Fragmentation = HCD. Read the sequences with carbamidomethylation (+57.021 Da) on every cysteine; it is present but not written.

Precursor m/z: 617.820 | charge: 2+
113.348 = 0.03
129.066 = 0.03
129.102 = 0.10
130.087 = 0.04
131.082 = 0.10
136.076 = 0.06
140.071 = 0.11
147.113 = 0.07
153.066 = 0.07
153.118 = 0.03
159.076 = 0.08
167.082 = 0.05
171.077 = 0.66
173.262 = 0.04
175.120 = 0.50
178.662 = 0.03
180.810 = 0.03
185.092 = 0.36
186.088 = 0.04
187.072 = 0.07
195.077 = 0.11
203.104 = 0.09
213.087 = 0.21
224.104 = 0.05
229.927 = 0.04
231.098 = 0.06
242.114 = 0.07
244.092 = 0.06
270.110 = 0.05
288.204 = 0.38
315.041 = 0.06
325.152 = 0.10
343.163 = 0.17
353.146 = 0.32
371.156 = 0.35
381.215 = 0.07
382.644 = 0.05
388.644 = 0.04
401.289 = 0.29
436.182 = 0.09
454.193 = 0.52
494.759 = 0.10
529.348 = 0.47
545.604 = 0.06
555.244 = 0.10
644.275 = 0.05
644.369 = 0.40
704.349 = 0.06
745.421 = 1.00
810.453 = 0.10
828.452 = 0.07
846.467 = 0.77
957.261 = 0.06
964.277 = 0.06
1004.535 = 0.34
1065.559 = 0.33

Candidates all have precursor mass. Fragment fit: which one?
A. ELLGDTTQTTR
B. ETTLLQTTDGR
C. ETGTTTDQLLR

Final answer: C, ETGTTTDQLLR. Looking at matched b and y ions, we get 1 for A, 3 for B and 9 for C.

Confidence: firm
Fragment annotation: y6 = 745.42, y7 = 846.47, y1 = 175.12, y4 = 529.35, y5 = 644.37, y2 = 288.20, b4-18 = 371.16, y9 = 1004.54, y3 = 401.29, b2-18 = 213.09, internal TG-28 = 131.08, a2 = 203.10, internal TG = 159.08, y7-18 = 828.45, b2 = 231.10, internal DQ = 244.09, b3-18 = 270.11